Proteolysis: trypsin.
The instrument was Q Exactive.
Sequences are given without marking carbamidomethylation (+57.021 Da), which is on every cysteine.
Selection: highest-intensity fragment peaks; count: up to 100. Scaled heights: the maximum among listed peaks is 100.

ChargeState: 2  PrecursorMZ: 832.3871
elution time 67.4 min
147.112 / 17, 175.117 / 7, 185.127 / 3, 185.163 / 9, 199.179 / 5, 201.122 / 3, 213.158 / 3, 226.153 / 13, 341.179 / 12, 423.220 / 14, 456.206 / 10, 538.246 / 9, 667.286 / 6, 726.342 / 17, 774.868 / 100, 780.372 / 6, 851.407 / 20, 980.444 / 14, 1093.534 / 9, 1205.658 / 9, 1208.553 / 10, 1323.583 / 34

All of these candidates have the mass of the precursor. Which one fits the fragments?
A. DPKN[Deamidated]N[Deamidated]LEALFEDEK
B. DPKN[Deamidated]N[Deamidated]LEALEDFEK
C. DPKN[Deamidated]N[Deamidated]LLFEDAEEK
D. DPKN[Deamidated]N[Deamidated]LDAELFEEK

Which one? B, DPKN[Deamidated]N[Deamidated]LEALEDFEK. How many b and y ions match? 12 for A, 14 for B, 9 for C and 9 for D.

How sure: 99%
Assigned peaks: 774.868 is y(13)++, 1323.583 is y(11), 851.407 is y(7), 726.342 is y(12)++, 147.112 is y(1), 980.444 is y(8), 423.220 is y(3), 226.153 is int PK, 341.179 is b(3), 1208.553 is y(10), 456.206 is b(4), 538.246 is y(4), 1093.534 is y(9), 667.286 is y(5), 780.372 is y(6), 185.127 is int AL